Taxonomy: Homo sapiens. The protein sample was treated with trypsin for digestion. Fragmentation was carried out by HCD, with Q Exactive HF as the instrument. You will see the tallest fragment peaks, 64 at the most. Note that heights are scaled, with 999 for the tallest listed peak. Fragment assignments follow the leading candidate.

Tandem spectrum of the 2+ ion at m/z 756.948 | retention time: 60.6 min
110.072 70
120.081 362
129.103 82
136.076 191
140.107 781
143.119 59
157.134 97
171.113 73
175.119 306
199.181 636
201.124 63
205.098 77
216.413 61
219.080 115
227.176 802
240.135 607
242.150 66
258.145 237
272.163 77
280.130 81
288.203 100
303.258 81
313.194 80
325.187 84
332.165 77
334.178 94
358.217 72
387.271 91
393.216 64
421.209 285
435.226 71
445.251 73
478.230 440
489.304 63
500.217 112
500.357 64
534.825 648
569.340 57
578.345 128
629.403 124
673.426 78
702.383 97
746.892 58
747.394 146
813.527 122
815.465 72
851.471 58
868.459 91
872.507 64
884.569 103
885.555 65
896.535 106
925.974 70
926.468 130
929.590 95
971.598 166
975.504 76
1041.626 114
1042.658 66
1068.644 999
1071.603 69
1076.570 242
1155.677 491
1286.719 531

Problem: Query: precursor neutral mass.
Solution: It is 1511.881 Da, since (m/z − 1.00728) × 2 gives that value.

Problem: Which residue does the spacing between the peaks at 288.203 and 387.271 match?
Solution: The gap amounts to 99.068; the matching residue is valine (V) at residue mass 99.068.

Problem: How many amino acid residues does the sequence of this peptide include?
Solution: It contains 13 residues.

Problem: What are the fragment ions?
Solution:
| m/z | ion |
|---|---|
| 175.12 | y1 |
| 288.20 | y2 |
| 387.27 | y3 |
| 500.36 | y4 |
| 629.40 | y5 |
| 813.53 | y6 |
| 884.57 | y7 |
| 971.60 | y8 |
| 1068.64 | y9 |
| 534.83 | y9^2 |
| 1155.68 | y10 |
| 578.35 | y10^2 |
| 1286.72 | y11 |
| 227.18 | b2 |
| 358.22 | b3 |
| 445.25 | b4 |
| 569.34 | y10-H2O^2 |
| 199.18 | a2 |
| 219.08 | MS internal |
| 332.17 | LMS internal |

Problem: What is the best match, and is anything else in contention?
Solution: ILMSPSAK(prop)ELVLR
Conf.: 0.90

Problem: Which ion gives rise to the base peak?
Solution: m/z 1068.644 is identified as y9, representing the last 9 residues (PSAKELVLR), charge 1+.